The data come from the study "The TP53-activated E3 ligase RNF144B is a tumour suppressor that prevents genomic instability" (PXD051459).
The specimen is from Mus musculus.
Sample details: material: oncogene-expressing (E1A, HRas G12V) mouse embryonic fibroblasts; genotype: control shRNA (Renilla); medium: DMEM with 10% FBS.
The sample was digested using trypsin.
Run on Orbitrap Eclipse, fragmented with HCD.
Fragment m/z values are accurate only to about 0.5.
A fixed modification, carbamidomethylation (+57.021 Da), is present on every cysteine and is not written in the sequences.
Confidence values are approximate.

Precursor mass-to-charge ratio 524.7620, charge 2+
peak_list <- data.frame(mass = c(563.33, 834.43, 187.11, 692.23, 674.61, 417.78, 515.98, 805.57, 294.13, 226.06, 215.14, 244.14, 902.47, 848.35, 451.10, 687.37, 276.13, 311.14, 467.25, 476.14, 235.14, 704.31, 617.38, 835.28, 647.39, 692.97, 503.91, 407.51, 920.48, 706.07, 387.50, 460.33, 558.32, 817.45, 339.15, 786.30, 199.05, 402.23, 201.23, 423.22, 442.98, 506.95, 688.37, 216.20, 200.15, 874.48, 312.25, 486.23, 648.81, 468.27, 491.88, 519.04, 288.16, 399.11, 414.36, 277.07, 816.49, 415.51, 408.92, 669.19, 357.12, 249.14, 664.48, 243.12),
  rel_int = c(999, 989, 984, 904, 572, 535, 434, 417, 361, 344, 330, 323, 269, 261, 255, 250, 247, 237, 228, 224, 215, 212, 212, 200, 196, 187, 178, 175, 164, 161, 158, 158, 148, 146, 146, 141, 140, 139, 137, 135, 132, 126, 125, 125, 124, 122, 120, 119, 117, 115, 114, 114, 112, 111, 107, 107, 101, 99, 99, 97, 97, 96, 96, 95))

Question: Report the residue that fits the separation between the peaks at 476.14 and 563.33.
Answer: The gap comes to 87.19. The residue that fits is serine (S), residue mass 87.03.

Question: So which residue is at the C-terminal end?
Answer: Lysine (K)

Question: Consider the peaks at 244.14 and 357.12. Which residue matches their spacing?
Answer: Measured gap 112.98 versus residue mass 113.08: a match to leucine or isoleucine (L/I).

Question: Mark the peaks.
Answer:
| m/z | ion |
|---|---|
| 276.13 | y2 +EK |
| 476.14 | y4 +TV |
| 563.33 | y5 +S |
| 692.23 | y6 +E |
| 805.57 | y7 +I |
| 460.33 | y8²⁺ +N |
| 244.14 | b2 +EN |
| 357.12 | b3 +I |
| 486.23 | b4 +E |
| 902.47 | b8 |
| 226.06 | b2-H2O |
| 339.15 | b3-H2O |
| 515.98 | precursor-H2O²⁺ |

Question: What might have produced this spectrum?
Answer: ENIESTVEK
Assignment confidence: very strong, 99%
Lower-ranked matches: none

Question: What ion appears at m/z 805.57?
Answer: The peak at m/z 805.57 is y7: the last 7 residues (IESTVEK), charge 1+.

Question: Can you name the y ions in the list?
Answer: y2, y4, y5, y6, y7 and y8.

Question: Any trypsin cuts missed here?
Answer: It has none.